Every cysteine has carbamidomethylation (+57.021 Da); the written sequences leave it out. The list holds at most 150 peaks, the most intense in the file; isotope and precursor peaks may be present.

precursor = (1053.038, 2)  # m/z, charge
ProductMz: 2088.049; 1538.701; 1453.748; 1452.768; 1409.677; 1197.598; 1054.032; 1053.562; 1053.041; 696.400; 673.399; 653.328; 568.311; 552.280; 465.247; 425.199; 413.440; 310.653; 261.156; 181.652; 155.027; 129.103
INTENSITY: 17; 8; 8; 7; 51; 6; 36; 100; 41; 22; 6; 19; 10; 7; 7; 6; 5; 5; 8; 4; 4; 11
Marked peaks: y2 = 261.156 | y4 = 465.247 | y5 = 552.280 | y6 = 653.328 | y11 = 1197.598 | y13 = 1409.677 | b6 = 568.311 | b7 = 696.400 | b14 = 1452.768 | y1-H2O = 129.103 | prec 2+ = 1053.041
Leading candidate: KGEGPVKPDNVSMITSGFNK, fairly confident, 90%
Chemical formula: C91H149N25O30S; Calculated monoisotopic mass: 2104.0623 Da; Matched intensity: 49%; Backbone bonds with an ion: 7 of 19; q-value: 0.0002; Protein: Activator of 90 kDa heat shock protein ATPase homolog 1 (LOC113505311, A0A7E5WT38); Protein positions: 170-189; Order taken from the database: K1-V6, P8-D9, N10-I14, G17-F18, N19-K20

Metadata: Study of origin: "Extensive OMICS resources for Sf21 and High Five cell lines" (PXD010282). Species in the dataset: Spodoptera frugiperda and Trichoplusia ni. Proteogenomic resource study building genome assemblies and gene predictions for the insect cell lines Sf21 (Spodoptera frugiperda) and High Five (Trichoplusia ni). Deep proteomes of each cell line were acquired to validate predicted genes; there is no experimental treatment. Sample conditions: strain: High Five; material: cells; extract: tryptic peptides, high pH reversed-phase prefractionated; method: MaxQuant Andromeda peak list, HCD FTMS. Digestion was done with trypsin. Multiply charged fragments may be listed at their singly charged m/z, since the data were charge-deconvoluted.